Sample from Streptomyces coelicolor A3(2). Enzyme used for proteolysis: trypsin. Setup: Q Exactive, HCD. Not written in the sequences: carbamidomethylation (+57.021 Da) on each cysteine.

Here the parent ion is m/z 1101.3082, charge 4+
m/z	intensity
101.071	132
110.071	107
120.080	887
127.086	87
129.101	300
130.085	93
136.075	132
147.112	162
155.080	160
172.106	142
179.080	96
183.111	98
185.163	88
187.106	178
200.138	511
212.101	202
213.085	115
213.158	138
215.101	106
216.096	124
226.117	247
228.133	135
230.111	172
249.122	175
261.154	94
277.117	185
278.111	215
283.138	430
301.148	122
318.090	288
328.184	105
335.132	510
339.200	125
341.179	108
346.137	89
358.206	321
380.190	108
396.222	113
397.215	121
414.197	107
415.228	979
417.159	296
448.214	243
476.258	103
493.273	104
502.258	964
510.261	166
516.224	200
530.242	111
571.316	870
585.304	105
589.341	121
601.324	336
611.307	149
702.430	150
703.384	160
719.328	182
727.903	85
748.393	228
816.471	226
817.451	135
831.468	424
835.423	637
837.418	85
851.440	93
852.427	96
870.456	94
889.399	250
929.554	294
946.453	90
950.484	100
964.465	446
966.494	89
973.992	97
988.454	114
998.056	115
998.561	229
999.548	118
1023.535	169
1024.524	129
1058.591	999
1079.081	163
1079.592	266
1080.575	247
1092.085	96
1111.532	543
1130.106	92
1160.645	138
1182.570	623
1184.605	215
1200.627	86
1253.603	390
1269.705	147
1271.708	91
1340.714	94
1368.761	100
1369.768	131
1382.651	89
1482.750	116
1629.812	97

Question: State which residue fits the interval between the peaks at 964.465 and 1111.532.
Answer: They sit 147.067 apart, and that matches phenylalanine (F) (residue mass 147.068).

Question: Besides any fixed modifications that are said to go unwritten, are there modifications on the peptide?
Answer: No.

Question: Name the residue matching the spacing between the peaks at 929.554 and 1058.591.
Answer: A difference of 129.037 is observed; it matches glutamate (E), residue mass 129.043.

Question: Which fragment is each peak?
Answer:
101.07,imm. Q
110.07,imm. H
120.08,imm. F
127.09,int(PG-CO)
129.10,y1-H2O
130.09,y1-NH3
136.08,imm. Y
147.11,y1
155.08,int(PG)
185.16,int(VL-CO)
187.11,int(VS)
200.14,a2
212.10,int(PN)
213.16,int(VL)
215.10,int(DV)
216.10,int(NT)
226.12,int(PQ)
228.13,b2
230.11,int(TQ)
249.12,int(FT)
261.15,y2
277.12,int(FE)
283.14,int(PGQ)
301.15,int(TQA)
318.09,int(SDD)
328.18,int(DVL)
339.20,int(LPQ)
341.18,y3-NH3
358.21,y3
396.22,int(PGQL)
397.22,y4-H2O
415.23,y4
417.16,int(VSDD)
448.21,int(FTQA)
476.26,int(PQIH)
493.27,int(HILE)
502.26,y5
510.26,int(PGQLN)
589.34,int(PQIHI)
601.32,y6
611.31,int(PGQLNT)
703.38,b6
748.39,y7
816.47,b7
835.42,y8
929.55,b8
946.45,y9-H2O
964.47,y9
973.99,b17++
1023.54,b18++
1058.59,b9
1111.53,y10
1182.57,y11
1253.60,y12
1340.71,b12

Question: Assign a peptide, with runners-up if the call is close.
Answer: NLPQIHILEPGQLNTYDVLVSDDVVFTQAAFESFVSGPNK
Match confidence: 0.99
Other candidates: none found

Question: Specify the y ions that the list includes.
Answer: y1, y2, y3, y4, y5, y6, y7, y8, y9, y10, y11 and y12.

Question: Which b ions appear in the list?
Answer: b2, b6, b7, b8, b9, b12, b17 and b18.

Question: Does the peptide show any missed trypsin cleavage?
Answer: Missed sites: 0.